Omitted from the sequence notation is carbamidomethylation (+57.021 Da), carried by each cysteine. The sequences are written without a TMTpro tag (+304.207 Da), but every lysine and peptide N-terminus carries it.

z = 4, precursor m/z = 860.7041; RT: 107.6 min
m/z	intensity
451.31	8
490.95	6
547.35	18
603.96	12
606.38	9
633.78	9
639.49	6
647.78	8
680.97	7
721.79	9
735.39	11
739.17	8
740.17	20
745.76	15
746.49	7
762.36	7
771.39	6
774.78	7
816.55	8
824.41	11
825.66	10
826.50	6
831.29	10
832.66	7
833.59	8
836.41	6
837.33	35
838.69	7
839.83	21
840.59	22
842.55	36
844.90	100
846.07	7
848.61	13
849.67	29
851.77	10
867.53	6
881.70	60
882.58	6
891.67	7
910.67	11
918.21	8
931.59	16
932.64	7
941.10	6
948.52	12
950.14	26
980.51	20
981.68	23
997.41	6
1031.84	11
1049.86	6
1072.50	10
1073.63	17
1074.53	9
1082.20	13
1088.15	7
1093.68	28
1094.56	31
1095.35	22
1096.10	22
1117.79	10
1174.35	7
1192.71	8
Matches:
* WDEMNILATYHPADKDYGLM[Oxidation]K - secure
PTMs: oxidation on M20
Theoretical neutral mass: 3438.7774 Da
Bond coverage: 14 of 20
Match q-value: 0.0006
Source protein: Protein phosphatase inhibitor 2 (Ppp1r2, P50411)
Location: 47-67
Protein's organism: Rattus norvegicus
Order not fixed by the main ion series: W1-D2, M4-N5, P12-D14, K15-D16, Y17-G18
Labelled peaks:
451.31: y1
931.59: y5
881.70: y10++
950.14: y11++
1031.84: y12++
1082.20: y13++
1117.79: y14++
745.76: y14+++
1174.35: y15++
606.38: b2
735.39: b3
980.51: b5
1093.68: b6
771.39: b10++
839.83: b11++
981.68: b14++
837.33: b16+++
910.67: b18+++
948.52: b19+++
932.64: y5 M+1

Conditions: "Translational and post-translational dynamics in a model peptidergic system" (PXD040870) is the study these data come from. Species of origin: Rattus norvegicus. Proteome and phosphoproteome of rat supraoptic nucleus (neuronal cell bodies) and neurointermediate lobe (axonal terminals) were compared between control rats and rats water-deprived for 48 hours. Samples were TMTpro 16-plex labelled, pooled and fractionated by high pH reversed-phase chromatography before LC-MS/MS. The sample: strain: Sprague Dawley; material: supraoptic nucleus (neuronal cell bodies); group: treatments mixed within TMT plex: control and 48 h water deprivation; fraction: 13. The proteins had been digested by trypsin. Fragmentation by CID; spectra measured on Orbitrap Fusion Lumos. Fragment masses are of low resolution, good to about 0.5 m/z.